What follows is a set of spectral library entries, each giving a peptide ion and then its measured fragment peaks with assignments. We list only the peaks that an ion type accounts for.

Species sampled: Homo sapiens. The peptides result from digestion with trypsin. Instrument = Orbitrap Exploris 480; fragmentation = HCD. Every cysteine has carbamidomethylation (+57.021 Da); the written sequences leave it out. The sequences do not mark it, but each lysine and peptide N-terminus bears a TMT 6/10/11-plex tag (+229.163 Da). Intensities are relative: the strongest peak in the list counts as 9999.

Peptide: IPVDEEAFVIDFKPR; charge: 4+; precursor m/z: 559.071
[
120.081: 9818 <immonium F>
175.119: 615 <y1>
191.118: 1388 <int AF-CO>
201.088: 519 <int EA>
217.082: 1285 <int DE-CO>
219.114: 1338 <int AF>
230.170: 6235 <whole tag>
245.077: 1772 <int DE>
255.144: 1019 <y2-NH3>
272.173: 1155 <y2>
312.156: 862 <int PVD>
315.257: 1993 <a1>
343.254: 9999 <b1>
388.752: 3432 <y4(2+)>
437.756: 540 <y5-NH3(2+)>
440.309: 842 <b2>
446.267: 1006 <y5(2+)>
446.768: 1141 <y5(2+) isotope>
502.808: 2805 <y6(2+)>
505.337: 650 <int FK>
511.382: 721 <a3>
539.374: 3225 <b3>
552.347: 3051 <y7(2+)>
620.366: 648 <int DFK>
625.878: 2301 <y8(2+)>
654.403: 5380 <b4>
661.396: 1919 <y9(2+)>
661.896: 3049 <y9(2+) isotope>
776.499: 1622 <y4>
783.437: 2900 <b5>
891.527: 1352 <y5>
983.536: 757 <b7>
1004.608: 1490 <y6>
]
Confidence: high

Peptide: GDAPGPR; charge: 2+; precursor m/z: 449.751
[
112.087: 989 <immonium R-NH3>
155.081: 228 <int PG>
158.093: 980 <y1-NH3>
175.119: 1917 <y1>
230.170: 2425 <whole tag>
255.145: 3571 <y2-NH3>
272.172: 533 <y2>
287.192: 457 <b1>
312.167: 870 <y3-NH3>
329.193: 400 <y3>
402.219: 7911 <b2>
409.219: 2384 <y4-NH3>
426.247: 1492 <y4>
440.745: 306 <precursor-H2O(2+)>
445.262: 1033 <a3>
473.256: 6088 <b3>
480.259: 875 <y5-NH3>
497.283: 9999 <y5>
570.307: 934 <b4>
595.282: 255 <y6-NH3>
599.333: 1024 <a5>
627.329: 6694 <b5>
]
Confidence: high